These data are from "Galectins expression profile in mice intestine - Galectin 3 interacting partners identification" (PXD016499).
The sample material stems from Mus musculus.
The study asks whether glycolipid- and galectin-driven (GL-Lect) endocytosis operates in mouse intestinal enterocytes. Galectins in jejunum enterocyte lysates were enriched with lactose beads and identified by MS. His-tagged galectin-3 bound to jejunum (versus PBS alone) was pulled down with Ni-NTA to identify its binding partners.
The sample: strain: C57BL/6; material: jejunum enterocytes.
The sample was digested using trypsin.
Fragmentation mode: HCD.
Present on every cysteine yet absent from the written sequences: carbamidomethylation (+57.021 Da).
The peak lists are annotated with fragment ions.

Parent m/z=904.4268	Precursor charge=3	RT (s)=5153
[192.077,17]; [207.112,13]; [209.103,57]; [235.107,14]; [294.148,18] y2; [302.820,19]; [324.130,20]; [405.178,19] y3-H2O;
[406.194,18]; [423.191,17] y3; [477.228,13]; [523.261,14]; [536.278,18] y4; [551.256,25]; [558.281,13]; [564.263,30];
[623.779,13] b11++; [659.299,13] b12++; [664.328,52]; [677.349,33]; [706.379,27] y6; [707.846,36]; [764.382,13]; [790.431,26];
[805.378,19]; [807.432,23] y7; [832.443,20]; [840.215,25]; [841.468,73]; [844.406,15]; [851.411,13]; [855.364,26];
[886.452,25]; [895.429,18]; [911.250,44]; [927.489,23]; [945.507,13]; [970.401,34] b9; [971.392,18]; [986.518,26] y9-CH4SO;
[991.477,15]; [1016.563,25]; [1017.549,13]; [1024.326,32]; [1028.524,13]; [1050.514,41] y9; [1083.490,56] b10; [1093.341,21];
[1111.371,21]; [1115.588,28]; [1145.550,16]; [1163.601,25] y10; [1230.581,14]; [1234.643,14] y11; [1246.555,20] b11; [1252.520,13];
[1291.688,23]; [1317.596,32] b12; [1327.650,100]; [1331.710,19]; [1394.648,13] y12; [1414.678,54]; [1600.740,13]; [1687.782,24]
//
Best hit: TATNGHCIDIYACALDQTGLLEM[Oxidation]K (90%)
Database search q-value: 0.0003; Protein match: Protein transport protein Sec23B (Sec23b, Q9D662); Residues: 340-363; Protein's organism: Mus musculus; Neutral mass: 2710.259 Da